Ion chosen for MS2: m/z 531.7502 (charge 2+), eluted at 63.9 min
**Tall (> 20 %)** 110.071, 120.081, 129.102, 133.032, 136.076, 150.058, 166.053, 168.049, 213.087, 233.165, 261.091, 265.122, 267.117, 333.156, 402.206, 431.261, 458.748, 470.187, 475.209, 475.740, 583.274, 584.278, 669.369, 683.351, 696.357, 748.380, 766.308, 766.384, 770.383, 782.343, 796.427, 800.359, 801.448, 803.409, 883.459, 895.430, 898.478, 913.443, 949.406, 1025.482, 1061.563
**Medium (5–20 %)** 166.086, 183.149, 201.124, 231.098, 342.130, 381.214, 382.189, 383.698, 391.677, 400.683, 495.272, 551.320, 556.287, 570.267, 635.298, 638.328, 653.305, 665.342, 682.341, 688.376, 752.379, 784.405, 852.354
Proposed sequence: LPFHTSTEM, 99%
Modified residues: none | Organism: Homo sapiens | Measured neutral mass: 1061.486 Da | Order taken from the database: F3-H4, T5-S6
Fragment annotation: 150.058 (y(1)), 852.354 (y(7)), 949.406 (y(8)), 475.209 (y(8)++), 495.272 (b(4)), 683.351 (b(6)), 784.405 (b(7)), 913.443 (b(8)), 261.091 (y(2)-H2O), 665.342 (b(6)-H2O), 766.384 (b(7)-H2O), 383.698 (b(7)-H2O++), 895.430 (b(8)-H2O), 183.149 (a(2)), 382.189 (int. PFH), 570.267 (int. PFHTS), 110.071 (imm H), 120.081 (imm F)

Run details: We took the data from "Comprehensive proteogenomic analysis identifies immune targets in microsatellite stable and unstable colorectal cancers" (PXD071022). Sample from Homo sapiens. The sample: material: primary tumor tissue (rectum); clinical group: rectum adenocarcinoma; extract: HLA class I peptides (W6/32 immunoprecipitation). Which protease was used? None; the peptides were measured undigested. Note that the instrument was Orbitrap Ascend.